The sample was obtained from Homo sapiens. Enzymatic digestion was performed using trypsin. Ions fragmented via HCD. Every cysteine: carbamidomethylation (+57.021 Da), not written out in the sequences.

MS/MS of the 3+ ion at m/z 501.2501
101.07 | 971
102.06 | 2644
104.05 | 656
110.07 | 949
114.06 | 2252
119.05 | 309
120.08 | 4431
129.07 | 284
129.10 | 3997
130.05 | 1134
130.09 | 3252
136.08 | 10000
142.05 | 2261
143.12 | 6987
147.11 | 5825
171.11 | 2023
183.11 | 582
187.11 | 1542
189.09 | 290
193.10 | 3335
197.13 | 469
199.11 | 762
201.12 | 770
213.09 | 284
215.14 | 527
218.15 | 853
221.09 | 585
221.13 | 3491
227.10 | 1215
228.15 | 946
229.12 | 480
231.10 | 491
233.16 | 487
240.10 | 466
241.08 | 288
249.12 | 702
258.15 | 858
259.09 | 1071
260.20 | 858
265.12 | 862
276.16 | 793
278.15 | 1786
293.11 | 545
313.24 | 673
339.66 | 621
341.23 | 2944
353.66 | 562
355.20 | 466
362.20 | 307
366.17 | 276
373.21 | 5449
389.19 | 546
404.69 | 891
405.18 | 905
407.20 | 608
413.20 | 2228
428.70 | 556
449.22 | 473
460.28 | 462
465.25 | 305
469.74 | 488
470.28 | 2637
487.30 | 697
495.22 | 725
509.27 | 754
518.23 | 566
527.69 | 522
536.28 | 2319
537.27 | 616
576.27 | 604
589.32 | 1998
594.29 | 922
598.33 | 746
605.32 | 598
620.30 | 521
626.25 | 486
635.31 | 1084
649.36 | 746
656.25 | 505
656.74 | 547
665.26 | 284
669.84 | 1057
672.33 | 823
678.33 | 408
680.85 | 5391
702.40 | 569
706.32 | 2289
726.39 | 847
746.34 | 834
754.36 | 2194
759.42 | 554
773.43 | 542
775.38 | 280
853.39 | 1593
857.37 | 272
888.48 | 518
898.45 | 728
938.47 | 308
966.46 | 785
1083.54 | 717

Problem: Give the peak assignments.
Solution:
101.07,imm. Q
102.06,imm. E
120.08,imm. F
129.10,y1-H2O
130.09,y1-NH3
136.08,imm. Y
147.11,y1
187.11,y3++
258.15,y2-H2O
265.12,a2
276.16,y2
293.11,b2
353.66,b5++
355.20,y3-H2O
373.21,y3
405.18,int. QEF
449.22,b3
536.28,y4
605.32,y9++
649.36,y5
669.84,y10++
706.32,b5
853.39,b6
938.47,a7
966.46,b7

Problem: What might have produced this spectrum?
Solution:
1. YERQEFIYPEK, 0.99

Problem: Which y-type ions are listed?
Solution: y1, y2, y3, y4, y5, y9 and y10.